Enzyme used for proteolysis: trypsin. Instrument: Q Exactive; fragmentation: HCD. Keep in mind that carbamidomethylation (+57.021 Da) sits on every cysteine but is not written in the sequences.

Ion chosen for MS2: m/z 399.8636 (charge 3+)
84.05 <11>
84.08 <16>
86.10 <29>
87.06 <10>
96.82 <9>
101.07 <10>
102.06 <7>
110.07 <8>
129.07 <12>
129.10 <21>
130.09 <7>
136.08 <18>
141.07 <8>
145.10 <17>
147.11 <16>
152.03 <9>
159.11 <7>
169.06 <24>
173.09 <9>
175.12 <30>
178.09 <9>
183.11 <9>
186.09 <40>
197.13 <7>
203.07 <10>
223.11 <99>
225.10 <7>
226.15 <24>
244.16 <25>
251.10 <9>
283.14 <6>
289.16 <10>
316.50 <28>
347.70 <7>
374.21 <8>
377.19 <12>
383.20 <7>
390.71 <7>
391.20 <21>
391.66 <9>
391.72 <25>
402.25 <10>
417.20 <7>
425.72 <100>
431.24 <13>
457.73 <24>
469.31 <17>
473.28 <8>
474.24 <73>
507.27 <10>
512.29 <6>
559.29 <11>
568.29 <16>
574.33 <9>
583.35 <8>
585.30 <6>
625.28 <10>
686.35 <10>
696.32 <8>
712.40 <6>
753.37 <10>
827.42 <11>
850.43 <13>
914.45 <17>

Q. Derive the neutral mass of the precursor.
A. The expression (m/z − 1.00728) × 3 evaluates to 1196.569 Da.

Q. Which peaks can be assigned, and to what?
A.
y1 +R: 175.12
y3 +QA: 374.21
y4 +G: 431.24
y5 +H: 568.29
y7 +GQ: 753.37
y7^2: 377.19
y8 +P: 850.43
y8^2: 425.72
y9^2 +P: 474.24
y9^3: 316.50
b2 +SY: 251.10
y8-NH3^2: 417.20
a2: 223.11
int PGQ: 283.14
immonium Q-NH3: 84.05
immonium Q: 101.07
immonium H: 110.07
immonium Y: 136.08

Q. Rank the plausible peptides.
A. {"SYPPGQHGQAR": "high, 99%"}
Likely interfering peptide: GQVSDENPKPK [z=3] - y1 147.11, b2 186.09, y2 244.16, y4 469.31, y5 583.35, y6 712.40, y7 827.42, y8 914.45